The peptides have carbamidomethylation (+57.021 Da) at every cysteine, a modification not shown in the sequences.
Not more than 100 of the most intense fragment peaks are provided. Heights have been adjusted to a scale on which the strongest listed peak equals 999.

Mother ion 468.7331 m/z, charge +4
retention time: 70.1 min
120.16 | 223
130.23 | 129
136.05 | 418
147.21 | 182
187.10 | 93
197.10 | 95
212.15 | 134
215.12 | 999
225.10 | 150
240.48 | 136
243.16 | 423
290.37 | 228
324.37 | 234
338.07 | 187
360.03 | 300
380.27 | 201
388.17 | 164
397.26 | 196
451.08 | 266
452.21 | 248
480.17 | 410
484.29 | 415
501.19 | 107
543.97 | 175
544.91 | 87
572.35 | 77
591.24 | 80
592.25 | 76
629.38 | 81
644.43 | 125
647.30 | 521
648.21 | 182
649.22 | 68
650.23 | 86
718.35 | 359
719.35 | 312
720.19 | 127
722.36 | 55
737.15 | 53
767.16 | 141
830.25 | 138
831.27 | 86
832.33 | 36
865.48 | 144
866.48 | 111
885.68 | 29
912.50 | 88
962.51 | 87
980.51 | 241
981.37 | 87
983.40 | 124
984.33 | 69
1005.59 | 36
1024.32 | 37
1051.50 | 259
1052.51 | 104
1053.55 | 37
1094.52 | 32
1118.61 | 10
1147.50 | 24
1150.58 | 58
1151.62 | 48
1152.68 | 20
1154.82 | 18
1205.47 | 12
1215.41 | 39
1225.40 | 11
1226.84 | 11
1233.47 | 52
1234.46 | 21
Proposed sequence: IEPNMHVAS(fo)FAYSHIK 0.90
PTMs: formylation on S9 | Elemental formula: C85H126N22O24S | Calculated mass: 1870.9036 Da | Precursor mass error: -0.2 ppm | Intensity explained: 60% | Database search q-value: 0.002 | Observed mass: 1870.903 Da | Residues the ladder does not order: I1-E2, N4-M5, H14-I15
Fragment assignments: 120.16 F immonium, 136.05 Y immonium, 147.21 y1, 215.12 a2, 225.10 b2-H2O, 243.16 b2, 324.37 y5++, 360.03 y6++, 380.27 y3-NH3, 397.26 y3, 484.29 y4, 543.97 y14+++, 629.38 y5-H2O, 644.43 y11++, 647.30 y5, 648.21 y5 isotope, 718.35 y6, 722.36 b6, 767.16 y13++, 865.48 y7, 962.51 y8-H2O, 980.51 y8, 981.37 y8 isotope, 1051.50 y9, 1052.51 y9 isotope, 1150.58 y10, 1151.62 y10 isotope

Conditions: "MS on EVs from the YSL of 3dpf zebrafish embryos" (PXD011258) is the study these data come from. Biological source: Danio rerio. Experimental condition: material: extracellular vesicles. Digestion was done with trypsin. Instrument = LTQ Orbitrap; fragmentation = HCD. Expect fragment mass errors of up to 0.5 m/z.